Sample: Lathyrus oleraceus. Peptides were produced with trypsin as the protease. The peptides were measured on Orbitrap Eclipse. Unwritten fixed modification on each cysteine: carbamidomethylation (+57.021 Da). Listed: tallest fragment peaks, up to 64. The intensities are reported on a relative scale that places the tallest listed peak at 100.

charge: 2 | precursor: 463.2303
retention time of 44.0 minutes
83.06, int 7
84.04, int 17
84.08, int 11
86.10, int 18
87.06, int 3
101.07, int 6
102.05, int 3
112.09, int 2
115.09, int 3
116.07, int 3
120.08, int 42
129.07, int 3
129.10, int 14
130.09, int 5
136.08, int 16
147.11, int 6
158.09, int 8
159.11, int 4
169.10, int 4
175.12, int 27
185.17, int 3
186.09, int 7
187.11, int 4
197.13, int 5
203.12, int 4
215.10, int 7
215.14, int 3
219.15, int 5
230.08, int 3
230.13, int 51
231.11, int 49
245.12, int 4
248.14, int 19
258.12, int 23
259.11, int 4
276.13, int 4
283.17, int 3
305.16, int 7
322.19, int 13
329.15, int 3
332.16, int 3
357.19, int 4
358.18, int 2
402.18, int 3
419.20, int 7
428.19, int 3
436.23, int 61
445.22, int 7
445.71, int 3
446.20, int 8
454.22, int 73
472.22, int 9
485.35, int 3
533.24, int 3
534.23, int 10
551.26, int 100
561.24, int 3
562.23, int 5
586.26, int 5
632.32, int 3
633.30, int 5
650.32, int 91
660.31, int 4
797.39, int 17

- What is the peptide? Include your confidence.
  QFVDNFR, very strong

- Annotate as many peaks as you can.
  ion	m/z
imm(Q-NH3)	84.04
imm(N)	87.06
a1	101.07
imm(R-NH3)	112.09
imm(F)	120.08
y1-NH3	158.09
y1	175.12
VD-CO internal	187.11
VD internal	215.10
DN internal	230.08
a2	248.14
b2-H2O	258.12
b2-NH3	259.11
b2	276.13
y2-NH3	305.16
y2	322.19
VDN internal	329.15
b3-H2O	357.19
b3-NH3	358.18
y3-NH3	419.20
y3	436.23
prec-H2O 2+	454.22
b4-H2O	472.22
y4-H2O	533.24
y4-NH3	534.23
y4	551.26
b5-H2O	586.26
y5-H2O	632.32
y5-NH3	633.30
y5	650.32
y6	797.39